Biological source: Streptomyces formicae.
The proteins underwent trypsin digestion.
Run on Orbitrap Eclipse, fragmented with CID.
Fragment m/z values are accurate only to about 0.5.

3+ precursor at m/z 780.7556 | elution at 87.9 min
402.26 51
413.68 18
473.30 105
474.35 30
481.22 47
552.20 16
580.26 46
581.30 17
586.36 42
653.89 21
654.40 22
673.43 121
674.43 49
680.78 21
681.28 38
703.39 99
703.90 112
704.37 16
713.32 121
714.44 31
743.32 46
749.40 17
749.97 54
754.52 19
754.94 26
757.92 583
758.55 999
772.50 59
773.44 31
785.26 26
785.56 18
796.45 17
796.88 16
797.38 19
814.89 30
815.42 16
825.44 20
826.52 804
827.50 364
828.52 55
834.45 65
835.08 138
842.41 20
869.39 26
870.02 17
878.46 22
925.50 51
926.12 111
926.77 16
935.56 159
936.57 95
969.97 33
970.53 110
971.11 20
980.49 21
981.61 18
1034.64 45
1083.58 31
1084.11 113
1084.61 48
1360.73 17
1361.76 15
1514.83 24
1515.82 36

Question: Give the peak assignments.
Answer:
mz,ion
826.52,b5
757.92,y14²⁺
827.50,b5+i
935.56,y8
673.43,y6
713.32,b4
473.30,y4
703.39,b11²⁺
936.57,y8+i
834.45,b13²⁺
772.50,y7
402.26,y3
925.50,b15-H2O²⁺
674.43,y6+i
1034.64,y9
586.36,y5
969.97,b16²⁺
1083.58,b18²⁺
714.44,b4+i
773.44,y7+i
474.35,y4+i
1514.83,y14
980.49,b7
653.89,b10²⁺
680.78,y12²⁺
1360.73,y12
1361.76,y12+i

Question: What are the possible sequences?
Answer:
1) (tmtpro)-TSGYLPGPNDVYVSLAQVR - high, 99%

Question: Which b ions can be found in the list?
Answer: b4, b5, b7, b10, b11, b13, b16 and b18.

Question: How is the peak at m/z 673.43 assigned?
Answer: m/z 673.43: y6, the last 6 residues (SLAQVR), charge 1+.

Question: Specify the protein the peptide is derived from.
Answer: Transcription termination factor Rho (rho, A0A291QGB5), residues 319 to 337.

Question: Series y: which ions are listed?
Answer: y3, y4, y5, y6, y7, y8, y9, y12 and y14.